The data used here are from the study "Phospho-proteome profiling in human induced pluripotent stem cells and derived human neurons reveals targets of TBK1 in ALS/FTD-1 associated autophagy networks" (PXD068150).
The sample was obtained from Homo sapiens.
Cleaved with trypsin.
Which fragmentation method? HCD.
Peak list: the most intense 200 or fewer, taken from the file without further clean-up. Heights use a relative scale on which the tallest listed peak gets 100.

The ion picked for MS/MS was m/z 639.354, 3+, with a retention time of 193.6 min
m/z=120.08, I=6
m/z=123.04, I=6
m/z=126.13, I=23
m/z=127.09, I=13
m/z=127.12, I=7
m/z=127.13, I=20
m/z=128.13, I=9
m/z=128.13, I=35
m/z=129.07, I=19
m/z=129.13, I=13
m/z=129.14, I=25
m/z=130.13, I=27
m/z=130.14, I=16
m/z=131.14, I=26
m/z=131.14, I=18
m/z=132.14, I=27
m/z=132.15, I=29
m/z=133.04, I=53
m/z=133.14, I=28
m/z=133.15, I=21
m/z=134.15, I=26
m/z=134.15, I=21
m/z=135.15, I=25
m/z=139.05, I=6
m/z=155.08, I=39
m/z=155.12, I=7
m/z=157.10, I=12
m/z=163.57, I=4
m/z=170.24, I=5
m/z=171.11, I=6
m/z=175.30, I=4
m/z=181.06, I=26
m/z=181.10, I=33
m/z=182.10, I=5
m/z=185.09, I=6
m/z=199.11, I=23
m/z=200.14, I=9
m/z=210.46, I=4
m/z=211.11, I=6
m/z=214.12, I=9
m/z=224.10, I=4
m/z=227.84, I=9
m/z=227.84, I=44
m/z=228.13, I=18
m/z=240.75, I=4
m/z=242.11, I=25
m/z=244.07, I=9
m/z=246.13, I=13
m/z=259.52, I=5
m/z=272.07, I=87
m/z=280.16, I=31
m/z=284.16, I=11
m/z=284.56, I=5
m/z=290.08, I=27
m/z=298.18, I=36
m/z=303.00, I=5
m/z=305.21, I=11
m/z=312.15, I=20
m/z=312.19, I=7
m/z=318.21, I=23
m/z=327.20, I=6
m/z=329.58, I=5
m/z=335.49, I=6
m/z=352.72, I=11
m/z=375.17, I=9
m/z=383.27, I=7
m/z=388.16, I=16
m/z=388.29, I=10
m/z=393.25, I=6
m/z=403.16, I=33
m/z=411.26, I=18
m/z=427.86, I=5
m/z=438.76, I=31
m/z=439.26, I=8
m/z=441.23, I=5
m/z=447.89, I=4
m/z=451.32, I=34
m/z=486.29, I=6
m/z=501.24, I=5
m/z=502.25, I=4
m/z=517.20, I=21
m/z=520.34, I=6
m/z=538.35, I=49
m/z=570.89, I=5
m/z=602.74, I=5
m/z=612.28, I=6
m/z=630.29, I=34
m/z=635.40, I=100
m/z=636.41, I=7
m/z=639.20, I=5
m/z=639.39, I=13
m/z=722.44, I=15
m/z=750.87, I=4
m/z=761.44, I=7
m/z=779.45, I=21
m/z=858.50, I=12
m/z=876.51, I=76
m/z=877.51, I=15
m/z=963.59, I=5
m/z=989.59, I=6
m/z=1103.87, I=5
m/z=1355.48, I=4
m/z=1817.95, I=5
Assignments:
451.32 → y1 +K(+304.21)
538.35 → y2 +S
635.40 → y3 +P
318.21 → y3^2
722.44 → y4 +S
779.45 → y5 +G
876.51 → y6 +P
438.76 → y6^2
989.59 → y7 +L
290.08 → b2 +(+42.01)-SC(+57.02)
403.16 → b3 +I
517.20 → b4 +N
630.29 → b5 +L
520.34 → y2-H2O
352.72 → y4-H2O^2
761.44 → y5-H2O
858.50 → y6-H2O
486.29 → y7-H2O^2
272.07 → b2-H2O
612.28 → b5-H2O
375.17 → a3
127.09 → internal-PG-CO
155.08 → internal-PG
157.10 → internal-SP-CO
171.11 → internal-PT-CO
181.10 → internal-PT-H2O
185.09 → internal-SP
199.11 → internal-PT
200.14 → internal-IN-CO
224.10 → internal-PGS-H2O
228.13 → internal-IN
242.11 → internal-PGS
280.16 → internal-PTV-H2O
298.18 → internal-PTV
312.19 → internal-LPT
388.16 → internal-C(+57.02)IN
411.26 → internal-LPTV
501.24 → internal-C(+57.02)INL
133.04 → imm C(cam)
305.21 → whole tag
126.13 → reporter
127.12 → reporter
127.13 → reporter
128.13 → reporter
128.13 → reporter
129.13 → reporter
129.14 → reporter
130.13 → reporter
130.14 → reporter
131.14 → reporter
131.14 → reporter
132.14 → reporter
132.15 → reporter
133.14 → reporter
133.15 → reporter
134.15 → reporter
134.15 → reporter
135.15 → reporter
182.10 → internal-PT-H2O M+1
439.26 → y6^2 M+1
636.41 → y3 M+1
877.51 → y6 M+1
Ranked matches:
- (+42.01)-SC(+57.02)INLPTVLPGSPSK(+304.21) [very strong]
Modifications: acetylation on the N-terminus, carbamidomethylation on C2 and a TMTpro tag on K15
Elemental formula: C78[13C]7H143N19[15N]2O26S
Protein's organism: Homo sapiens
Measured neutral mass: 1915.040 Da
Order not fixed by the main ion series: S1-C2, P6-V8